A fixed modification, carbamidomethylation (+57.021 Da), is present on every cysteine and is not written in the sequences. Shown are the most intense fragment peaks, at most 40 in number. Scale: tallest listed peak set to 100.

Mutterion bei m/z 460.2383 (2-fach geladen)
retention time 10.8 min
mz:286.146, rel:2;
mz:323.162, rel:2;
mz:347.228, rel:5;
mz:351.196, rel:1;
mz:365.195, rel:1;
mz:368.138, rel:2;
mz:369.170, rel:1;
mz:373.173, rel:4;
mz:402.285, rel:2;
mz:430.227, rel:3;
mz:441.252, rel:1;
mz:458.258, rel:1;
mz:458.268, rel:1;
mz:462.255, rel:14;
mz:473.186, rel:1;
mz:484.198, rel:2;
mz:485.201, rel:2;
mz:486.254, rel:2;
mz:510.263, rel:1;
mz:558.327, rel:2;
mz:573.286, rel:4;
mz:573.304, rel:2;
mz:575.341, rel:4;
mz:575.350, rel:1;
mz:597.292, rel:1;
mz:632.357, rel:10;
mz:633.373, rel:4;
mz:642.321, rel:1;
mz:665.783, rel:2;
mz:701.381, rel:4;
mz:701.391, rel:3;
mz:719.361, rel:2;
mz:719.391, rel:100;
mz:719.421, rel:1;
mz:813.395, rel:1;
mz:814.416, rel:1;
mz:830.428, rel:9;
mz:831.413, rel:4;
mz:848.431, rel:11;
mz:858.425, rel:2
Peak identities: 347.228 is y3+ +LSK | 462.255 is y4+ +D | 575.341 is y5+ +L | 632.357 is y6+ +G | 719.391 is y7+ +S | 848.431 is y8+ +E | 701.381 is y7-H2O+ | 351.196 is y7-H2O++ | 830.428 is y8-H2O+ | 831.413 is y8-NH3+ | 373.173 is int SGLD
What it could be:
- AESGLDLSK (0.99)
Modified residues: none; Explained intensity: 76%; Cleavages seen: 6 of 8; Neutral mass: 918.462 Da; Specificity: one end was not made by the enzyme

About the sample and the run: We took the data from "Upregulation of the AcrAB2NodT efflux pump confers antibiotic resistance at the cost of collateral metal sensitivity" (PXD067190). Biological source: Caulobacter vibrioides. Experimental condition: material: whole cells (total protein fraction). The digestion used trypsin. The instrument used was timsTOF Pro.